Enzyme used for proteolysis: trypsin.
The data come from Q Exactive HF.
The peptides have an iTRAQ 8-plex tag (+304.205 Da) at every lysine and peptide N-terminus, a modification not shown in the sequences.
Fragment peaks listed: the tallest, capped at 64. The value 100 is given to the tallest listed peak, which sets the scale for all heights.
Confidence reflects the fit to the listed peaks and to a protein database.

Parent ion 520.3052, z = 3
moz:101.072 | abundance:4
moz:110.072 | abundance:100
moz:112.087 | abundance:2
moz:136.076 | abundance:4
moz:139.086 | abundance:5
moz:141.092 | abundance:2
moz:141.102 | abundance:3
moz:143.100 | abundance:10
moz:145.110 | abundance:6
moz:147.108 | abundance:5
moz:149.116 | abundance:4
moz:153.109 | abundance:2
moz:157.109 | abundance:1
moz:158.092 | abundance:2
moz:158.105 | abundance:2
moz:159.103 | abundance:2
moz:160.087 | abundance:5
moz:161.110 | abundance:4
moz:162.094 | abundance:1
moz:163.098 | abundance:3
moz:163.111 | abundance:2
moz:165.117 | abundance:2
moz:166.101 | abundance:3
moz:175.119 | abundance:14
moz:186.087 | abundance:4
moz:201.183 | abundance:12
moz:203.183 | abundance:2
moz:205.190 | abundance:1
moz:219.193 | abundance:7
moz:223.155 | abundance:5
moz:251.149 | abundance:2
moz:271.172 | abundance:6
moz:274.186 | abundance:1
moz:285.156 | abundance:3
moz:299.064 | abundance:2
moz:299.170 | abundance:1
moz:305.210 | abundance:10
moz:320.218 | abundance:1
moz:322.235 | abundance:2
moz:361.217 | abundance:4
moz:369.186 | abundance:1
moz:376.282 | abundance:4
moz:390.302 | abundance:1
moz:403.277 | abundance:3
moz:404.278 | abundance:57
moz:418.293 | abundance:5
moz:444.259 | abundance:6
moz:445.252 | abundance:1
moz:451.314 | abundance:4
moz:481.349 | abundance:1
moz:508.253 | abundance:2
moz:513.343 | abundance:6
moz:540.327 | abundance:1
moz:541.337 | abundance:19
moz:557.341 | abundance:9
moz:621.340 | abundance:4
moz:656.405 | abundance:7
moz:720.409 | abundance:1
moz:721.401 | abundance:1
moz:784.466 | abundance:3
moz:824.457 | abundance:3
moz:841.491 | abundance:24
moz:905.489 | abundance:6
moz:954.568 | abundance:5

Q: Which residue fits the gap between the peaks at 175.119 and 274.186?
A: Gap of 99.067 observed, consistent with residue mass 99.068 for valine (V).

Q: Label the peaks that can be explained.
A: 101.072 imm Q, 110.072 imm H, 112.087 imm R-NH3, 157.109 y1-H2O+, 158.092 y1-NH3+, 175.119 y1+, 186.087 internal GQ, 223.155 internal HI-CO, 251.149 internal HI, 271.172 b2++, 274.186 y2+, 285.156 internal GQV, 299.170 internal IGQ, 305.210 whole tag, 361.217 y3+, 376.282 a1+, 404.278 b1+, 508.253 y4+, 513.343 a2+, 541.337 b2+, 557.341 y5-CH4SO+, 621.340 y5+, 656.405 y6-CH4SO+, 720.409 y6+, 784.466 y7-CH4SO+, 841.491 y8-CH4SO+, 905.489 y8+, 954.568 y9-CH4SO+

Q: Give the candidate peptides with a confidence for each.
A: VHIGQVIM[Oxidation]SVR, probability 99%